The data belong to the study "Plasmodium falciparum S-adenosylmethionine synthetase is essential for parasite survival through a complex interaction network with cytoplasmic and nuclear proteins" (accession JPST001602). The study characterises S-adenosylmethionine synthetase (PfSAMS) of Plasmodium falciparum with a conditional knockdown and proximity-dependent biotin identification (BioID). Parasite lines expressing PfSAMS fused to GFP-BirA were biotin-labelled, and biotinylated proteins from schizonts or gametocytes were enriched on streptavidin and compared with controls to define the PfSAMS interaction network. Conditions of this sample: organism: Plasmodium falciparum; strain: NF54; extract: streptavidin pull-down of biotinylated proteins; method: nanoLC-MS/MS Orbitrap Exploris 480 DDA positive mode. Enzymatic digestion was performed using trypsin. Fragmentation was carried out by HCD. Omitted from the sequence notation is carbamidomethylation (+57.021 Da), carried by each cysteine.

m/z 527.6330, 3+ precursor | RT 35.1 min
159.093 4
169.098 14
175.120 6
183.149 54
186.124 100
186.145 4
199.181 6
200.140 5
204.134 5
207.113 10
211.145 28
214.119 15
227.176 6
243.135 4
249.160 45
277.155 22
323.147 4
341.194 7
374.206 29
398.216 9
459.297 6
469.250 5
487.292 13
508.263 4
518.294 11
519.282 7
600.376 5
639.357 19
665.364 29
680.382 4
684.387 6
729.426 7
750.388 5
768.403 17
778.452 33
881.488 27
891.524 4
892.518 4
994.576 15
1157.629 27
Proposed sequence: NVPIYILEIGAGHGK
Conf.: 0.99
Close rivals: none
Modifications: none
Measured neutral mass: 1579.877 Da
Order not fixed by the main ion series: N1-V2, P3-I4, I9-G10, G14-K15
Assigned peaks:
- a2, 186.12
- PI-CO internal, 183.15
- IY-CO internal, 249.16
- PIY internal, 374.21
- PI internal, 211.15
- y11, 1157.63
- y9, 881.49
- IY internal, 277.16
- y7, 639.36
- y8, 768.40
- y10, 994.58
- b2, 214.12
- PIYI internal, 487.29
- y4, 398.22
- y3, 341.19
- YILE internal, 519.28
- IL-CO internal, 199.18
- y13 2+, 684.39
- IL internal, 227.18
- y2, 204.13
- y8-H2O, 750.39
- PIYIL internal, 600.38
- y5, 469.25
- LE internal, 243.14
- b13-H2O 2+, 680.38
- GAGH internal, 323.15